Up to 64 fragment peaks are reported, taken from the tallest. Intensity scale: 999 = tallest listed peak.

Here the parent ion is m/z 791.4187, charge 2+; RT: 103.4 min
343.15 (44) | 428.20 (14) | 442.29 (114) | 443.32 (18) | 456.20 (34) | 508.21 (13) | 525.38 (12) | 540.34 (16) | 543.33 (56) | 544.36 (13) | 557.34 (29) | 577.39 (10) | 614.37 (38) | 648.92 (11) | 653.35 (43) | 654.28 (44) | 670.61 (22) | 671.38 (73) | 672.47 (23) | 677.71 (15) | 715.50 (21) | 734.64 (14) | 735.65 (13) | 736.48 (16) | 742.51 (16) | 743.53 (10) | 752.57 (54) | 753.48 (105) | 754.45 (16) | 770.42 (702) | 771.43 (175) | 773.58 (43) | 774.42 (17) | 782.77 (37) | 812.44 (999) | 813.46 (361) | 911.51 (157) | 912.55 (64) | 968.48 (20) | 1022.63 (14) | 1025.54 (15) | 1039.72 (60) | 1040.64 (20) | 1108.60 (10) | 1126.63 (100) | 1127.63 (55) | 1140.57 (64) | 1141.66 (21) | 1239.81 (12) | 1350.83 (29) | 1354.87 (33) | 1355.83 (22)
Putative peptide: (+57.02)-GIDLSQVPTGDPLGR (prob. 85%)
Elemental formula: C67H112N20O24; Theoretical neutral mass: 1580.8158 Da; Share of listed intensity explained: 91%; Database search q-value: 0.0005; Taxon: Bacillus subtilis
Identified fragments: 343.15 b3, 442.29 y4, 443.32 y4 iso1, 543.33 b5, 544.36 b5 iso1, 557.34 y5, 614.37 y6, 653.35 b6-H2O, 654.28 b6-NH3, 671.38 b6, 672.47 b6 iso1, 715.50 y7, 752.57 b7-H2O, 753.48 b7-NH3, 754.45 b7-NH3 iso1, 770.42 b7, 771.43 b7 iso1, 812.44 y8, 813.46 y8 iso1, 911.51 y9, 912.55 y9 iso1, 1025.54 b10, 1039.72 y10, 1040.64 y10 iso1, 1126.63 y11, 1127.63 y11 iso1, 1140.57 b11, 1141.66 b11 iso1, 1350.83 b13, 1354.87 y13, 1355.83 y13 iso1

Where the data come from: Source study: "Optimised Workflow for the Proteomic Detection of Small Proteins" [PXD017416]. Sample organism: Bacillus subtilis subsp. subtilis str. 168. The proteins were cleaved with trypsin. The spectra were recorded with CID fragmentation. Fragment m/z values are accurate only to about 0.5.